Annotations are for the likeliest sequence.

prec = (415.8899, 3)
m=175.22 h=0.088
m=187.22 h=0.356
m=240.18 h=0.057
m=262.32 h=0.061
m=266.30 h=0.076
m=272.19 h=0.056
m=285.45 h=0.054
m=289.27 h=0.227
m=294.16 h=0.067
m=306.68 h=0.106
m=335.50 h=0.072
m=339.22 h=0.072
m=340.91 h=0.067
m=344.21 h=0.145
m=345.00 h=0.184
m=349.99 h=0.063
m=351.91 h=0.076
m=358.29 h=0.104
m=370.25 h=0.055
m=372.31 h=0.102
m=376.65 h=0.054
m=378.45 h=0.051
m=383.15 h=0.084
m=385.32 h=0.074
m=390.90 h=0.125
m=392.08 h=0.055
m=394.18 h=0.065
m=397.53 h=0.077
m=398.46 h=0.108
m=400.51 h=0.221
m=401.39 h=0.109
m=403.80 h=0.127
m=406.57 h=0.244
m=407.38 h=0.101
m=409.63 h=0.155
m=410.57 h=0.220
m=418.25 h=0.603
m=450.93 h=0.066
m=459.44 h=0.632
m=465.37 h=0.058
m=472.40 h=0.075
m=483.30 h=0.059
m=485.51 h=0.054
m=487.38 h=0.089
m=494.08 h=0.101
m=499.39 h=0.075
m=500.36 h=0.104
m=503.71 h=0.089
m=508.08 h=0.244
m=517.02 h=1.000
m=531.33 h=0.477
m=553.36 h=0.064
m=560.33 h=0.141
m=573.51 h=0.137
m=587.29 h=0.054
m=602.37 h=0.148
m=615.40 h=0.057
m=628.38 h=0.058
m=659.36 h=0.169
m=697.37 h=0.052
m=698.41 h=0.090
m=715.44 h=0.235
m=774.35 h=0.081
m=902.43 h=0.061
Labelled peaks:
* 418.25 = y3
* 531.33 = y4
* 715.44 = b7
* 289.27 = y2
* 659.36 = y6
* 602.37 = y5
* 344.21 = b3
* 358.29 = b7++
* 698.41 = b7-NH3
* 175.22 = y1
* 774.35 = y7
* 266.30 = y4++
* 472.40 = b4
* 294.16 = b5++
* 902.43 = y8
* 272.19 = y2-NH3
* 587.29 = b5
* 697.37 = b7-H2O
Call: SKKQDGAIENR - 99%
Modified residues: none
Chemical formula: C50H88N18O19
Theoretical neutral mass: 1244.6473 Da
Mass error: +0.4 ppm
Explained intensity: 31%
Bond coverage: 8 of 10
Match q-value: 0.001
Protein's organism: Pogona vitticeps

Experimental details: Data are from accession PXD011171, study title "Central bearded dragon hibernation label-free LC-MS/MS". The biological source of the sample is Pogona vitticeps. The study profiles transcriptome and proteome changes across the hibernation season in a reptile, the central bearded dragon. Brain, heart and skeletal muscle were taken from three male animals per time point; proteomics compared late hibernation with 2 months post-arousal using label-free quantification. The protease used was trypsin. MS instrument: Orbitrap Fusion Lumos. Low-resolution MS/MS; allow 0.5 m/z on fragment masses.